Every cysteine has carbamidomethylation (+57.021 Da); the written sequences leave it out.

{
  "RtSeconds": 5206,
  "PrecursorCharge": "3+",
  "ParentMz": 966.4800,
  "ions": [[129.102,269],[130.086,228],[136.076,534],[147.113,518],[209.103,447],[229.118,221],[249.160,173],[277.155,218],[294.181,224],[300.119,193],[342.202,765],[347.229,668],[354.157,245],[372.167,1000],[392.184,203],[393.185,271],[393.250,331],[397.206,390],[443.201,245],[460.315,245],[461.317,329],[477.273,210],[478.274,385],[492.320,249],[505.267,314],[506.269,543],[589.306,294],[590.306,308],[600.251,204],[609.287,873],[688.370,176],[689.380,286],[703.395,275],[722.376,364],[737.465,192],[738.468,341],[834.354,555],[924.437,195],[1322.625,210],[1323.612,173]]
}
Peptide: YAHAGGYNPPVVVIHGNQVSDLPDSYK [fairly confident]
Chemical formula: C131H193N35O40 | Monoisotopic mass: 2896.4144 Da | Precursor error: +1.3 ppm | Explained intensity: 48% | Cleavages seen: 9 of 26 | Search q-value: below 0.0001 | Protein: GTPase Der (der, B4EZS9) | Protein positions: 415-441 | Species: Proteus mirabilis | Measured neutral mass: 2896.418 Da | Order not shown by the fragments: Y1-H3, G5-N8, P9-H15, G16-V19, S20-D21, P23-D24, S25-Y26
Peak identities:
  129.10 y1-H2O
  130.09 y1-NH3
  136.08 imm(Y)
  147.11 y1
  294.18 int(PPV)
  300.12 int(PDS)
  354.16 b3-H2O
  372.17 b3
  393.25 int(PPVV)
  397.21 y3
  443.20 b4
  492.32 int(PPVVV)
  609.29 y5
  722.38 y6
  834.35 b8
  924.44 y8
  1322.63 y12

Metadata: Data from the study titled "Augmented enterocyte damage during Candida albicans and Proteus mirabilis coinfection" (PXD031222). Organisms in this study: Candida albicans and Proteus mirabilis HI4320. Conditions of this sample: strain: HI4320; medium: KBM cell culture medium; treatment: none (unconditioned medium); time: 5 h. The digest was prepared with trypsin. Acquisition instrument: Q Exactive HF.